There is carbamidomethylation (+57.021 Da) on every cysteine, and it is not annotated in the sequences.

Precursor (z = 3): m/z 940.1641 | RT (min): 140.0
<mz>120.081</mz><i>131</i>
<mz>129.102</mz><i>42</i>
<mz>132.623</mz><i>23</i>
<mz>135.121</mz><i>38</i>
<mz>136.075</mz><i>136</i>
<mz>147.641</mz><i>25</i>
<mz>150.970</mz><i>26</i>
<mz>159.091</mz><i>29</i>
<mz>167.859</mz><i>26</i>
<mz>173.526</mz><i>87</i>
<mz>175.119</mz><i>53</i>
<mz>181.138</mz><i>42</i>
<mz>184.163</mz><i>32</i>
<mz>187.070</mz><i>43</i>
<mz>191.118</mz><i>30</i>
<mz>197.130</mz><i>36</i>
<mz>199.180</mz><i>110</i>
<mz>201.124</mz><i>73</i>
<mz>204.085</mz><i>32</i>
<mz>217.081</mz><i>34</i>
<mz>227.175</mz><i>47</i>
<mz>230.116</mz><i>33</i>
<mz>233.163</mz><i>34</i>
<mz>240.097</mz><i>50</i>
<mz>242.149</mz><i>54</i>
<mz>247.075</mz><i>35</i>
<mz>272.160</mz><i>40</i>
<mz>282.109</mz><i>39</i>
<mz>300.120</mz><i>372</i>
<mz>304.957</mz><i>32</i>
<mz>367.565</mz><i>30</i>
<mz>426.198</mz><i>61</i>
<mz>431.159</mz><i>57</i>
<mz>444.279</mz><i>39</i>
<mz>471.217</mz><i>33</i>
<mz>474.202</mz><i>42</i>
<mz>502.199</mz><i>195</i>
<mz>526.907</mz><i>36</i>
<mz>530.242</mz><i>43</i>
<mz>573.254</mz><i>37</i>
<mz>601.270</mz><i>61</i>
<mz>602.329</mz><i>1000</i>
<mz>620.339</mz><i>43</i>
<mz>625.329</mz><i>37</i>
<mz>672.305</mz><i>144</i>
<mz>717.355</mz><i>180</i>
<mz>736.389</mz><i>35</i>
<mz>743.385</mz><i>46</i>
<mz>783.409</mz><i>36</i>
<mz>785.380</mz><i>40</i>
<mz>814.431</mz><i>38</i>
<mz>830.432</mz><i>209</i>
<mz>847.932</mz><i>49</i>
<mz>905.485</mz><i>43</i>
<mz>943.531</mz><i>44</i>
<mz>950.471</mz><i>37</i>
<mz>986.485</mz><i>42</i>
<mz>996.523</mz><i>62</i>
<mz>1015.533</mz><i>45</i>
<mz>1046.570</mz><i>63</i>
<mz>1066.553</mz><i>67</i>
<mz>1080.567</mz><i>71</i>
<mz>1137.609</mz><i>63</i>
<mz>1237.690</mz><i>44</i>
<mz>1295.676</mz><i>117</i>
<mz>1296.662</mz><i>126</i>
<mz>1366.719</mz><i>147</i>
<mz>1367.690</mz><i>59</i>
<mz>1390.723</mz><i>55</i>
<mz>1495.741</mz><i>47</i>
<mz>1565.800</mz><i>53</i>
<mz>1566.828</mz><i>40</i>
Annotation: 175.119: y1+ +R, 602.329: y6+, 717.355: y7+ +D, 830.432: y8+ +I, 943.531: y9+ +I, 1080.567: y10+ +H, 1137.609: y11+ +G, 1295.676: y13+ +GT, 1366.719: y14+ +A, 1565.800: y16+ +AQ, 783.409: y16++, 847.932: y17++ +E, 996.523: y20++ +ALL, 1296.662: y26++, 227.175: b2+ +LL, 199.180: a2+, 230.116: internal AGT, 242.149: internal AVA, 247.075: internal DM, 282.109: internal PSD-H2O, 300.120: internal PSD, 431.159: internal PSDM, 502.199: internal PSDMA, 601.270: internal PSDMAV
Peptide: LLPSDMAVALLEAQAGTGHIIDPATSAR, probability 0.90
Modified residues: none
Molecular formula: C122H204N34O40S
Calculated monoisotopic mass: 2817.4695 Da
Mass error: +0.4 ppm
Share of listed intensity explained: 58%
Bonds covered: 13 of 27
Source protein: Plectin (PLEC, Q15149)
Position in protein: 3185-3212
Stretches of unproven order: P3-V8, A9-L11, A13-Q14, G16-T17, P23-A27

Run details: The sample was obtained from Homo sapiens. Recorded for this sample: strain: HCA2-hTert; material: primary fibroblasts; genotype: wild type; treatment: heavy SILAC labeling (13C6 Arg, 13C6 Lys); time: 2 days of labeling; medium: SILAC MEM with 15% dialyzed FBS; setting: confluent quiescent culture. The spectra were recorded with HCD fragmentation.